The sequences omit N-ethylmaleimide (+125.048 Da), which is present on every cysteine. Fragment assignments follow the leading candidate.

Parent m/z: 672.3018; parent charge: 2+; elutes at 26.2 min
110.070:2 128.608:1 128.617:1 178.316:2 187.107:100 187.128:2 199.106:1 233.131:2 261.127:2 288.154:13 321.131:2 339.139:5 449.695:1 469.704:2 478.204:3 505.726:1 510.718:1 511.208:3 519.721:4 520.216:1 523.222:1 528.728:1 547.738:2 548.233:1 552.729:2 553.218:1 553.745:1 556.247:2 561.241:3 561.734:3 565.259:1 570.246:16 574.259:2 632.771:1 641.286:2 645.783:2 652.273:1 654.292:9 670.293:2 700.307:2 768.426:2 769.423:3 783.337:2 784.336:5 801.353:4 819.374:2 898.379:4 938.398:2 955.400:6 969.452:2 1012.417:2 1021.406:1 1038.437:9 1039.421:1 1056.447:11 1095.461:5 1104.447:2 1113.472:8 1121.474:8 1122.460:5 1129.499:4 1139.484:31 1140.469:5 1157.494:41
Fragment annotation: 187.107: y2 +PA, 288.154: y3 +T, 339.139: b3 +NSH, 523.222: b5 +PS, 670.293: b6 +F, 784.336: b7 +N, 898.379: b8 +N, 449.695: b8 2+, 955.400: b9 +G, 478.204: b9 2+, 1056.447: b10 +T, 528.728: b10 2+, 1157.494: b11 +T, 321.131: b3-H2O, 1038.437: b10-H2O, 1039.421: b10-NH3, 519.721: b10-H2O 2+, 520.216: b10-NH3 2+, 1139.484: b11-H2O, 1140.469: b11-NH3, 570.246: b11-H2O 2+, 1129.499: a11, 199.106: int TP, 110.070: Imm-H
Interpretation: NSHPSFNNGTTPA
P(correct): 0.99
Mods: none | Elemental formula: C56H82N18O21 | Monoisotopic mass: 1342.5902 Da | Matched intensity: 73% | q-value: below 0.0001 | Order not fixed by the main ion series: N1-H3, P4-S5, P12-A13

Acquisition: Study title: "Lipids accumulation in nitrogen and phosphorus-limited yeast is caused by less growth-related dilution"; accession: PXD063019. Species in the dataset: Yarrowia lipolytica and Rhodotorula toruloides. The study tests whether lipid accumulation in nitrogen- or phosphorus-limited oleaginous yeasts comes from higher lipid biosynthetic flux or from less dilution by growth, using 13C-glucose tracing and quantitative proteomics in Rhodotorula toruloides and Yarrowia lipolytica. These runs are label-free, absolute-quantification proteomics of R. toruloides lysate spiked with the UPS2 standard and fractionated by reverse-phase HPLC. Protease used: trypsin. Fragmented by HCD.